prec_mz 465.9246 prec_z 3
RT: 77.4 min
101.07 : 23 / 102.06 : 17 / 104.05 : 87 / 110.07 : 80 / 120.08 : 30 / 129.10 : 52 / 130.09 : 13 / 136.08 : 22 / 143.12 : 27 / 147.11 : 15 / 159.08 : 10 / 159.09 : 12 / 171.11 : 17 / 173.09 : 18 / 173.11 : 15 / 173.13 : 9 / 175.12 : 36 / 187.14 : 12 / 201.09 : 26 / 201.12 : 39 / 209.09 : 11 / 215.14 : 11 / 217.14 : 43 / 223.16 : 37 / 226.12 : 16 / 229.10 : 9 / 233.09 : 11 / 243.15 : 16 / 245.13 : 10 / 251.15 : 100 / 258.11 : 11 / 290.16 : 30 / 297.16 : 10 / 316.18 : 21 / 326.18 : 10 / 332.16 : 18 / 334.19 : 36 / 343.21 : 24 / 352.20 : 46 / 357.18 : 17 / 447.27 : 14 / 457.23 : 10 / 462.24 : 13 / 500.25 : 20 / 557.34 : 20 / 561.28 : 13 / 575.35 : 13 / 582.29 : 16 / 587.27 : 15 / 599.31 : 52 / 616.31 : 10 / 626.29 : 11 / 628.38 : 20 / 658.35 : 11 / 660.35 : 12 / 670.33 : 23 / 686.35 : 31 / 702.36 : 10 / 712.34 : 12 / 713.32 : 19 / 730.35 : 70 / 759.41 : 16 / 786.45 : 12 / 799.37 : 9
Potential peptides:
1) [Acetyl]-SALPAQSAATLPAR [35%]
Assignments: 175.12 = y1, 343.21 = y3, 557.34 = y5, 628.38 = y6, 786.45 = y8, 201.09 = b2, 326.18 = y3-17, 102.06 = a1, 173.09 = a2, 101.07 = imm Q

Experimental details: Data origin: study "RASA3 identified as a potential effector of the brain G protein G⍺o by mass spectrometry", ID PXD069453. Organism of origin: Mus musculus. Sample details: material: whole brain lysate immunoprecipitate; treatment: control IgG IP; extract: gel plug in-gel tryptic digest. The digest was prepared with trypsin. Acquired on Q Exactive Plus.